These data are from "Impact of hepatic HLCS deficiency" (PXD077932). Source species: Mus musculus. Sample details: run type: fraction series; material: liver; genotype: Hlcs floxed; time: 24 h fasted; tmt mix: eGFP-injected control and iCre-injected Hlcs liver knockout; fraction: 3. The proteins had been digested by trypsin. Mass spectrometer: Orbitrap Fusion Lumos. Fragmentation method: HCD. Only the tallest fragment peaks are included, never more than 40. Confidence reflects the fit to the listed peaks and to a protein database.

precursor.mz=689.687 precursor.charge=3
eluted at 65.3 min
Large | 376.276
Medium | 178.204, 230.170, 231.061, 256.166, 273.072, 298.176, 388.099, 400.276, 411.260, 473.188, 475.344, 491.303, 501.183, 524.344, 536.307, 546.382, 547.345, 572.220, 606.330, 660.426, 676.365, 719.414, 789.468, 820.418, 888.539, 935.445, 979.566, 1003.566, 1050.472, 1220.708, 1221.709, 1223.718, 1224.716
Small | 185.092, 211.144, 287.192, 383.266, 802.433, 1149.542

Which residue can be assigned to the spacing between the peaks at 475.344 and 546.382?
Between the peaks lies a gap of 71.038, matching alanine (A), for which the residue mass is 71.037.

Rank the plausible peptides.
  SPLIIFSDC(+57.02)NMENAVK(+229.16): near certain

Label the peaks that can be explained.
376.28 is y1 | 475.34 is y2 | 546.38 is y3 | 660.43 is y4 | 789.47 is y5 | 185.09 is b2 | 298.18 is b3 | 411.26 is b4 | 524.34 is b5 | 383.27 is a4 | 230.17 is intact tag

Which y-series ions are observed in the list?
y1, y2, y3, y4 and y5.